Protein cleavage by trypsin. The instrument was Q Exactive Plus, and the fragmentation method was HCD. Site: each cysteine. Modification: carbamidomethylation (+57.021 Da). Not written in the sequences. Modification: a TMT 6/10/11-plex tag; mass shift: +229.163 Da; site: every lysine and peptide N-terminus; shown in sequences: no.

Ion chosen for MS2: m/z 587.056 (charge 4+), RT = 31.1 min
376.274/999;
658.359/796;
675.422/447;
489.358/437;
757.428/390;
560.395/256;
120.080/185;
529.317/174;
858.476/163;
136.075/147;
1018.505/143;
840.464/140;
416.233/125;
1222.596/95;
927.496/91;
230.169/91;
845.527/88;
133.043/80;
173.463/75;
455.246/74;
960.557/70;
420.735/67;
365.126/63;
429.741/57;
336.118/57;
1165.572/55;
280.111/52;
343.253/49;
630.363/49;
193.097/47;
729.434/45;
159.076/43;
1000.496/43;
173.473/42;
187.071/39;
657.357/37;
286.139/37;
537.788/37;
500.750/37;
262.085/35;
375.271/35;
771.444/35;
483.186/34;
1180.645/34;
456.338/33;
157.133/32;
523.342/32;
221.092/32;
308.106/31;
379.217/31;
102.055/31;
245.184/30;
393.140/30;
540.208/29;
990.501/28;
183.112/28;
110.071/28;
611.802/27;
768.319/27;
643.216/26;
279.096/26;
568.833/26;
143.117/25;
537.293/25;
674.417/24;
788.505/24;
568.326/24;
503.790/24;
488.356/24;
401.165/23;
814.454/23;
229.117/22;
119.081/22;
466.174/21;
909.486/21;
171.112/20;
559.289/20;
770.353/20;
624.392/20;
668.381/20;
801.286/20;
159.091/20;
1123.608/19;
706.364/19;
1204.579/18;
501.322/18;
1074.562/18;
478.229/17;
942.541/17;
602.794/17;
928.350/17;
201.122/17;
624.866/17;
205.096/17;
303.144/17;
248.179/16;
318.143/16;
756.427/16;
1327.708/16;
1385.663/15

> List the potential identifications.
ADIEVTCFGYDGIDAIK (prob. 0.99)

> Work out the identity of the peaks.
y(1) 376.274, y(2) 489.358, y(2)^2 245.184, y(3) 560.395, y(4) 675.422, y(5) 788.505, y(6) 845.527, y(7) 960.557, y(8) 1123.608, y(9) 1180.645, y(10) 1327.708, b(2) 416.233, b(3) 529.317, b(4) 658.359, b(5) 757.428, b(6) 858.476, b(7) 1018.505, b(8) 1165.572, b(9) 1222.596, b(10) 1385.663, y(7)-18 942.541, b(6)-18 840.464, b(7)-18 1000.496, b(9)-18 1204.579, a(3) 501.322, a(4) 630.363, a(5) 729.434, int(GI-28) 143.117, int(DA-28) 159.076, int(GI) 171.112, int(VT-18) 183.112, int(DA) 187.071, int(GY-28) 193.097, int(VT) 201.122, int(FG) 205.096, int(GY) 221.092, int(DI) 229.117, int(TC) 262.085, int(YD) 279.096, int(CF-28) 280.111, int(DGI) 286.139, int(CF) 308.106, int(GYD) 336.118, int(CFG) 365.126, int(GYDG) 393.140, int(DGID) 401.165, int(TCFG) 466.174, int(FGYD) 483.186, E immonium 102.055, F immonium 120.080, C(cam) immonium 133.043, Y immonium 136.075, cleaved tag 230.169

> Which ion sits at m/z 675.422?
m/z 675.422, ion y(4), the last 4 residues (DAIK), charge 1+.